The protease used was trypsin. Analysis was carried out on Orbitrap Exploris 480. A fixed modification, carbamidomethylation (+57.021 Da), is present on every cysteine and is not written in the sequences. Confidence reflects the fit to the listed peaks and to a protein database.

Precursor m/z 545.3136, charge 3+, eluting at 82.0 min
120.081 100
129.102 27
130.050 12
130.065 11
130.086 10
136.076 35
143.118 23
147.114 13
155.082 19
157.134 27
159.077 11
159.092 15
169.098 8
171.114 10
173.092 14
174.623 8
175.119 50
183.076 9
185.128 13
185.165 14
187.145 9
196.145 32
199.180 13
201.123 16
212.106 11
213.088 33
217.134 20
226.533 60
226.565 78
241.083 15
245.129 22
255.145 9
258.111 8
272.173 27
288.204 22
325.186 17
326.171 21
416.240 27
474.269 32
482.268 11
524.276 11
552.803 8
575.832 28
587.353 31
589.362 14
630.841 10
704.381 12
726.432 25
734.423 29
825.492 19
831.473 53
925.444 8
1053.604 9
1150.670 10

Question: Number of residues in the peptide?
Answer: The peptide is 15 residues long.

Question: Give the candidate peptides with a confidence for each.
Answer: EAGILPDLVHTSLLR (confident)

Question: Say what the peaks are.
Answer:
175.119 y_1
575.832 y_10^2
726.432 y_6
288.204 y_2
825.492 y_7
589.362 y_5
173.092 a_2
1150.670 y_10
1053.604 y_9
183.076 b_2-H2O
258.111 b_3

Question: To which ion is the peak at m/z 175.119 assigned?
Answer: mz=175.119; ion=y_1; description=the last residue (R), charge 1+

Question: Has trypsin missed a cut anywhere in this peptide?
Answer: Count: 0.

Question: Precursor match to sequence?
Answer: The theoretical value, m/z 545.3139, yields a relative error of -0.6 ppm.